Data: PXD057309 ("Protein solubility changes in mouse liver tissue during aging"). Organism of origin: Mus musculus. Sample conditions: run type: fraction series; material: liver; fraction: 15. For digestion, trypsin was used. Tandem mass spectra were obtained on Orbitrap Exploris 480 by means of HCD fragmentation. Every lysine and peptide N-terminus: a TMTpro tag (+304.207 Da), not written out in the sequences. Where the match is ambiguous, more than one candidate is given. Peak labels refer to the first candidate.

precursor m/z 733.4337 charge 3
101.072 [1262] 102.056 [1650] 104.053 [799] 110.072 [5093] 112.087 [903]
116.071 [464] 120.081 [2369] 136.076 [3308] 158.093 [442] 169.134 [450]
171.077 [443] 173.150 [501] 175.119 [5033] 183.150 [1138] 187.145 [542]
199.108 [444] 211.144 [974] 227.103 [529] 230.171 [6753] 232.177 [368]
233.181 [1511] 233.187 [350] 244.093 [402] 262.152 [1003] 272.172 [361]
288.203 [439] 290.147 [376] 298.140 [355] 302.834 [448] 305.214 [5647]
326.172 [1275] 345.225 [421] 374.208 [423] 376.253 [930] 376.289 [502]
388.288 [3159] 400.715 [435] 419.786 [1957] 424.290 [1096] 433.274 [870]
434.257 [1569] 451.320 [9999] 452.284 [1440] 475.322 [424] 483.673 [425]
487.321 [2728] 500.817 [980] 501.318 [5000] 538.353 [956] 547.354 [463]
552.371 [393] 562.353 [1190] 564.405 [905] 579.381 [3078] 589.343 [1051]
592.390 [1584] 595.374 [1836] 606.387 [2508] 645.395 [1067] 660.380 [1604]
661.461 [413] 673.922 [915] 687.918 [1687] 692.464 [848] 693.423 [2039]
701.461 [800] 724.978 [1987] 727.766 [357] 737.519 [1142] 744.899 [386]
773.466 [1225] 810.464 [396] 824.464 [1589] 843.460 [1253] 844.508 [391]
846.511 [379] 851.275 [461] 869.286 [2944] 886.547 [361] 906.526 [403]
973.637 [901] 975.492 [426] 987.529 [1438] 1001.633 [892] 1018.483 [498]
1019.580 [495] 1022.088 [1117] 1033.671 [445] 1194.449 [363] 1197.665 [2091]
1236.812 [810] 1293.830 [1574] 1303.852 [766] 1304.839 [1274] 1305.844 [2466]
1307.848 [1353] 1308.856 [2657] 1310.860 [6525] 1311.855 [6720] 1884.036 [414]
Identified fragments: 451.32 -> y1+ +K | 579.38 -> y2+ +Q | 693.42 -> y3+ +N | 824.46 -> y4+ +M | 987.53 -> y5+ +Y | 1197.67 -> y7+ +PL | 737.52 -> b1+ +K | 419.79 -> b2++ +T | 1001.63 -> b3+ +Y | 501.32 -> b3++ | 606.39 -> b5++ +PL | 687.92 -> b6++ +Y | 810.46 -> b8++ +MN | 562.35 -> y2-NH3+ | 973.64 -> a3+ | 727.77 -> precursor-NH3+++ | 374.21 -> int. YPL | 101.07 -> immonium Q | 104.05 -> immonium M | 136.08 -> immonium Y | 305.21 -> cleaved tag
Rank 1: KTYPLYMNQK
Estimated confidence: 99%
Mods: only the fixed ones; Formula: C83[13C]21H167N17[15N]6O25S; Calculated mass: 2197.2751 Da; Precursor mass error: +1.9 ppm; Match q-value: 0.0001; Source protein: N-myc-interactor (Nmi, O35309); Species: Mus musculus; Precursor neutral mass: 2197.279 Da; Residues whose order the peaks leave open: P4-L5